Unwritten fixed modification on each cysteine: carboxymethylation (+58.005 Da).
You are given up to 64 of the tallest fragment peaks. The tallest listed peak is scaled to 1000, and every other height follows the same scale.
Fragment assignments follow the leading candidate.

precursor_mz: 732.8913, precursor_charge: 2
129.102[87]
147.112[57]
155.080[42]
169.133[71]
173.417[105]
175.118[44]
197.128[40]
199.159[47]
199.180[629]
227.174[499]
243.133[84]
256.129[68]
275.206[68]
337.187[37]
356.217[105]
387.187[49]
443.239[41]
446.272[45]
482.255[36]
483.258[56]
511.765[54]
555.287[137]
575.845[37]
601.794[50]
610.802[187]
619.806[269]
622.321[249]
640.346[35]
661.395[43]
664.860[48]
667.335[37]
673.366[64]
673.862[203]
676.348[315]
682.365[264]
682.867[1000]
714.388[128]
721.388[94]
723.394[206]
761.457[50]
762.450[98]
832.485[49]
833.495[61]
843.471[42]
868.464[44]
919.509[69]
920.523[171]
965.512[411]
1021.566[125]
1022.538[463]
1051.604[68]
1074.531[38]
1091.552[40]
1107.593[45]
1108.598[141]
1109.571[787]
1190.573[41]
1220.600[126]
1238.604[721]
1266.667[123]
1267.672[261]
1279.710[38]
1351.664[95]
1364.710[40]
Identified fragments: y1+ 147.112; y2+ 275.206; y5+ 622.321; y6+ 721.388; y7+ 868.464; y8+ 965.512; y8++ 483.258; y9+ 1022.538; y9++ 511.765; y10+ 1109.571; y10++ 555.287; y11+ 1238.604; y11++ 619.806; y12++ 676.348; b2+ 227.174; b3+ 356.217; b11+ 1190.573; y1-H2O+ 129.102; y10-H2O+ 1091.552; y11-H2O+ 1220.600; y11-H2O++ 610.802; y12-H2O++ 667.335; b5-H2O+ 482.255; a2+ 199.180; int(GP) 155.080; int(LE) 243.133; int(LESG) 387.187
Possible peptides:
#1 ILESGPFVSCVKK, probability 99%
Calculated monoisotopic mass: 1463.7694 Da | Precursor mass error: -0.9 ppm | Backbone bonds with an ion: 10 of 12 | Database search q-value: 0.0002 | From protein: Serotransferrin (TF, Q29443) | Residues: 48-60 | Organism: Bos taurus | Neutral mass: 1463.768 Da | Stretches of unproven order: S9-V11

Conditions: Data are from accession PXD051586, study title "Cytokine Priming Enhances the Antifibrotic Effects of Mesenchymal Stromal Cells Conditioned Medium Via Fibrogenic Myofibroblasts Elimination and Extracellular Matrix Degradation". This sample is of Homo sapiens origin. Conditions of this sample: strain: adipose-derived mesenchymal stromal cells; material: conditioned medium; treatment: none (resting); extract: proteins retained on 3 kDa filter. Protein cleavage by trypsin. Instrument for these spectra: Orbitrap Fusion.